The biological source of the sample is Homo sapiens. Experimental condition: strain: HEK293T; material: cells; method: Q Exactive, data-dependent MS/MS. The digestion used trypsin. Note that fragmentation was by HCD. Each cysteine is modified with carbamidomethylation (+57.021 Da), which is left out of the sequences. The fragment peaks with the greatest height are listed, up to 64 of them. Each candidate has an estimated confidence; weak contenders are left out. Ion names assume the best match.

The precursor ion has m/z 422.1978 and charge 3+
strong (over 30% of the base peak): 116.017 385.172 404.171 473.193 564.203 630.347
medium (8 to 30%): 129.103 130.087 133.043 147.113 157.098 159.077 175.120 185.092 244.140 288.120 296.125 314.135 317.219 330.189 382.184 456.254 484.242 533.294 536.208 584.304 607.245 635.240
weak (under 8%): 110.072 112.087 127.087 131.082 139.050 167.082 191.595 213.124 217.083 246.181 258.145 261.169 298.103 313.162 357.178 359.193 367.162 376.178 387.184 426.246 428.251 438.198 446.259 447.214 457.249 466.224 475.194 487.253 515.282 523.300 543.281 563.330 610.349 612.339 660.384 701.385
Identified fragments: y1 147.113 | y2 246.181 | y3 317.219 | y4 446.259 | y5 533.294 | y6 630.347 | y7 701.385 | b2 244.140 | b3 404.171 | b4 564.203 | b5 635.240 | y1-H2O 129.103 | y1-NH3 130.087 | y4-H2O 428.251 | y5-H2O 515.282 | y5-H2O^2+ 258.145 | y6-H2O 612.339 | a3 376.178 | a4 536.208 | a5 607.245 | internal SEA 288.120 | internal PSE-H2O 296.125 | internal PSE 314.135 | internal APSE 385.172 | internal PSEAV 484.242 | Imm-R-NH3 112.087 | Imm-C(cam) 133.043
What it could be:
1. RSCCAPSEAVK	99%
Elemental formula: C49H85N17O18S2
Precursor error: +1.2 ppm
Bond coverage: 9 of 10
Source protein: Nischarin (NISCH, Q9Y2I1)
Location: 892-902
Precursor neutral mass: 1263.572 Da
Order taken from the database: R1-S2